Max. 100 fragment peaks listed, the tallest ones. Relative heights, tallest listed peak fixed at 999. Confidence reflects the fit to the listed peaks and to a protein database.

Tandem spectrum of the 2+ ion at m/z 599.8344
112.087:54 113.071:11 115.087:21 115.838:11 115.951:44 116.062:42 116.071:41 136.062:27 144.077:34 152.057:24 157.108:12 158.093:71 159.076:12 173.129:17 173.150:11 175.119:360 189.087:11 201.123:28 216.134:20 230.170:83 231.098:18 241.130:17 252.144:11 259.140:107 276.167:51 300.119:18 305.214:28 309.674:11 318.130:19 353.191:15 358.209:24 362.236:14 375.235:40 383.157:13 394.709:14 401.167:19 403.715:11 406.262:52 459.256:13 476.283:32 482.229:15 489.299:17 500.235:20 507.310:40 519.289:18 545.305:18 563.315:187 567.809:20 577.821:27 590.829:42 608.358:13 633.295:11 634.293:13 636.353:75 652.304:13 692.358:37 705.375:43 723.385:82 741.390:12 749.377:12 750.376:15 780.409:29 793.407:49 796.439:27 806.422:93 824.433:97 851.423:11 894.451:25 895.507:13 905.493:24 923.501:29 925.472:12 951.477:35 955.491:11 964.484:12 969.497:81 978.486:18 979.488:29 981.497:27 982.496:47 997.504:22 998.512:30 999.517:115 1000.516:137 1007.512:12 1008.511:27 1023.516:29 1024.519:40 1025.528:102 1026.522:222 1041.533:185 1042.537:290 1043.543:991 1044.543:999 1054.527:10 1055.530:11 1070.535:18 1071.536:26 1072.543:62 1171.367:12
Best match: [TMTpro]-TTESTVTR, near certain
Precursor mass error: +1.4 ppm; Cleavages seen: 7 of 7; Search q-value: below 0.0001; Source protein: Titin (TTN, Q8WZ42)
Peak labels: 175.12 y1 | 276.17 y2 | 375.24 y3 | 476.28 y4 | 563.32 y5 | 692.36 y6 | 793.41 y7 | 406.26 b1 | 507.31 b2 | 636.35 b3 | 723.39 b4 | 824.43 b5 | 923.50 b6 | 157.11 y1-H2O | 158.09 y1-NH3 | 259.14 y2-NH3 | 358.21 y3-NH3 | 459.26 y4-NH3 | 545.31 y5-H2O | 489.30 b2-H2O | 705.38 b4-H2O | 806.42 b5-H2O | 905.49 b6-H2O | 608.36 a3 | 796.44 a5 | 895.51 a6 | 590.83 prec-H2O^2 | 300.12 internal TES-H2O | 318.13 internal TES | 112.09 immonium R-NH3 | 305.21 cleaved tag

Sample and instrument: The sample originates from Homo sapiens. The study asks how a gain-of-function mutation in the ubiquitin ligase adaptor KLHL24 causes heart failure. It compares patient-derived induced pluripotent stem cell cardiomyocytes carrying the mutation with gene-repaired isogenic controls by TMT proteomics, and patient left ventricle tissue with control tissue by label-free proteomics. The sample was digested using trypsin. Mass spectrometer Orbitrap Exploris 480, fragmentation HCD.